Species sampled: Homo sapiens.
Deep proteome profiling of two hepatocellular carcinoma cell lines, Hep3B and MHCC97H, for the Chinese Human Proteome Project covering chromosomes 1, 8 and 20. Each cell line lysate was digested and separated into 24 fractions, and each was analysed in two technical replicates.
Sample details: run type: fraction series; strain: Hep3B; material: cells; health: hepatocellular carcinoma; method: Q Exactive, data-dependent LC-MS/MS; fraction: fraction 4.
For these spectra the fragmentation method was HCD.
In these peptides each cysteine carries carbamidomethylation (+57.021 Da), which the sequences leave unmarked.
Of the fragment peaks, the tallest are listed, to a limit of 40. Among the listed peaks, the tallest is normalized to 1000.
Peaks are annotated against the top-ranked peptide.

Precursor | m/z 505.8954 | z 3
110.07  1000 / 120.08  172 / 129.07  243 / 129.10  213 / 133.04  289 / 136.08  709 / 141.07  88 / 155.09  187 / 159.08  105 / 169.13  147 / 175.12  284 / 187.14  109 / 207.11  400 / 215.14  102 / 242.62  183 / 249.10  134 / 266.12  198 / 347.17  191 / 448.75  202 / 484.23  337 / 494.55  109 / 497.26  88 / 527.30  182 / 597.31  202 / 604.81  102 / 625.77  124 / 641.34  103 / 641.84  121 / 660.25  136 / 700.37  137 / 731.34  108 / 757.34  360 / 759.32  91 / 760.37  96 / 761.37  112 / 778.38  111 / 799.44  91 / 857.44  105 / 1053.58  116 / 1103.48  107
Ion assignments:
y(1)+ 175.12
y(3)+ 347.17
y(4)+ 484.23
y(4)++ 242.62
y(5)+ 597.31
y(6)+ 757.34
y(9)+ 1103.48
y(10)++ 625.77
b(2)+ 266.12
b(5)+ 660.25
b(6)+ 759.32
b(2)-NH3+ 249.10
immonium H 110.07
immonium F 120.08
immonium C(cam) 133.04
Matches:
1. HQFSCVCLHGDR 90%
PTMs: only the fixed ones
Formula: C62H94N22O19S2
Error: +9.0 ppm
Explained intensity: 48%
Cleavages seen: 8 of 11
Protein match: ATP-dependent RNA helicase DDX1 (DDX1, Q92499)
Protein positions: 538-549
Protein's organism: Homo sapiens
Observed mass: 1514.664 Da
Stretches of unproven order: H1-Q2, S4-C5, G10-D11